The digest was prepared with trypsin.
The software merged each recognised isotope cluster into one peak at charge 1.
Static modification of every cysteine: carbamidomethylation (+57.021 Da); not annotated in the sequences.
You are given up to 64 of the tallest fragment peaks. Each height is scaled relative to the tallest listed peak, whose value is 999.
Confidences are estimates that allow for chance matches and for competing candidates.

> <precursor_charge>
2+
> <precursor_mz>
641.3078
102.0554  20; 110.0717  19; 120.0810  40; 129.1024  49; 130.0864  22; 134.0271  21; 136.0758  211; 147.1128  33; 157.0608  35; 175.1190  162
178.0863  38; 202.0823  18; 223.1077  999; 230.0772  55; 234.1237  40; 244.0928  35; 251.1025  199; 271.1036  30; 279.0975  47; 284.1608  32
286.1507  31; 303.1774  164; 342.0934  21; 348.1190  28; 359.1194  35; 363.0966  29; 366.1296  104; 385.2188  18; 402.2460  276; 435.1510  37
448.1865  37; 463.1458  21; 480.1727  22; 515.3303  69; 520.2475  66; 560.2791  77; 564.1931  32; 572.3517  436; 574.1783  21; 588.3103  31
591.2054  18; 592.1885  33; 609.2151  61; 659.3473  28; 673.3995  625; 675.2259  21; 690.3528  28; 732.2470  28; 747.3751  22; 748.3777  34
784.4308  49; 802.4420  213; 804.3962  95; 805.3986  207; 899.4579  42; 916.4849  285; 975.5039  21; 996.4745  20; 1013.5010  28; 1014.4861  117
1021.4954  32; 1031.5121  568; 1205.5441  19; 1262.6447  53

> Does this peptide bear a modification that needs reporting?
None to report.

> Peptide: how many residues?
Number of residues: 11.

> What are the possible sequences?
SYDNETGIVQR (secure, 99%)

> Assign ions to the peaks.
a(2) at 223.1077; y(6) at 673.3995; y(9) at 1031.5121; y(5) at 572.3517; y(8) at 916.4849; y(3) at 402.2460; y(7) at 802.4420; Imm-Y at 136.0758; b(2) at 251.1025; y(2) at 303.1774; y(1) at 175.1190; y(9)-NH3 at 1014.4861; b(3) at 366.1296; y(4) at 515.3303; b(5) at 609.2151; int(DN) at 230.0772; y(7)-H2O at 784.4308; int(YD) at 279.0975; y(8)-NH3 at 899.4579; int(NE) at 244.0928; int(DNE) at 359.1194; b(5)-NH3 at 592.1885; y(2)-NH3 at 286.1507; y(9)-H2O at 1013.5010; b(3)-H2O at 348.1190; b(4) at 480.1727; b(4)-NH3 at 463.1458; Imm-E at 102.0554; y(3)-NH3 at 385.2188; int(DN-CO) at 202.0823; b(5)-H2O at 591.2054

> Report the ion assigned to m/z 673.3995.
m/z 673.3995, ion y(6), the last 6 residues (TGIVQR), charge 1+.

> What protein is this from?
Uncharacterized protein LOC104218657 (LOC104218657, A0A1U7VZS3, Nicotiana sylvestris), residues 746 to 756 (not unique: other genes encoding it, 2).

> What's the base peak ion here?
mz=223.1077; ion=a(2); description=the first 2 residues (SY), charge 1+, minus CO